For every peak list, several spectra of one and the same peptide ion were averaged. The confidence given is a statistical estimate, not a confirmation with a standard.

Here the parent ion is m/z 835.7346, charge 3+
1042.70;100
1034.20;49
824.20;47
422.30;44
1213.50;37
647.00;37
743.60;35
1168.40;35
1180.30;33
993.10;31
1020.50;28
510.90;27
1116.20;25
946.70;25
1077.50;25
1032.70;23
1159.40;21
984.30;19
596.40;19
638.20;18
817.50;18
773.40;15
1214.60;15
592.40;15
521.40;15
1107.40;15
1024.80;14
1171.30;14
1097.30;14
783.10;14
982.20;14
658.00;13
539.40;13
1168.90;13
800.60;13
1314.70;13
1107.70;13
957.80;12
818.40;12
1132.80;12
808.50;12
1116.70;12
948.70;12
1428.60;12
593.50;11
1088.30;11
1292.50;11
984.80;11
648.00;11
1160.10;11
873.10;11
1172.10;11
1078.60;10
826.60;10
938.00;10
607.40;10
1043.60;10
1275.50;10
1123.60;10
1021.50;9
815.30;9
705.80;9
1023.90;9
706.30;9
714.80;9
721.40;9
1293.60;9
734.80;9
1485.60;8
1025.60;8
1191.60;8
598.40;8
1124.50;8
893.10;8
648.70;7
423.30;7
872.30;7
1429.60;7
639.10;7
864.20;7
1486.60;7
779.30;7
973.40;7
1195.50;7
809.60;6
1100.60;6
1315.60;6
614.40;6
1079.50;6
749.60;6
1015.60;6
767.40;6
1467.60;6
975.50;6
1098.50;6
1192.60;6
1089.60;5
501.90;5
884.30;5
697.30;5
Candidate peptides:
- AVAAETAFDHSITNGPDSEAVFQK, 99%
Modified residues: none
Calculated mass: 2504.1819 Da
Explained intensity: 56%
Organism: Schizosaccharomyces pombe
Assignments: [(422.30, "y3"), (423.30, "y3 iso1"), (510.90, "y9 2+"), (521.40, "y4"), (539.40, "y10 2+"), (592.40, "y5"), (596.40, "y11 2+ or b7-H2O"), (598.40, "b12-H2O 2+"), (607.40, "b12 2+"), (614.40, "b7"), (647.00, "y12 2+"), (658.00, "b13 2+"), (714.80, "b14 2+"), (721.40, "y6"), (743.60, "b15 2+"), (808.50, "y7"), (809.60, "y7 iso1"), (873.10, "y16 2+"), (893.10, "b18 2+"), (946.70, "y17 2+"), (957.80, "b19 2+"), (982.20, "y18 2+"), (993.10, "b20 2+"), (1020.50, "y9"), (1021.50, "y9 iso1"), (1032.70, "y19 2+"), (1042.70, "b21 2+"), (1077.50, "y10"), (1078.60, "y10 iso1"), (1097.30, "y20 2+"), (1100.60, "b11"), (1116.20, "b22 2+"), (1132.80, "y21 2+"), (1168.40, "y22 2+"), (1180.30, "b23 2+"), (1191.60, "y11"), (1192.60, "y11 iso1"), (1195.50, "b12-H2O"), (1213.50, "b12"), (1214.60, "b12 iso1"), (1314.70, "b13"), (1315.60, "b13 iso1"), (1428.60, "b14"), (1429.60, "b14 iso1")]

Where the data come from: The material is from Schizosaccharomyces pombe. Spectra were acquired by CID fragmentation. MS2 resolution: low (0.5 m/z tolerance).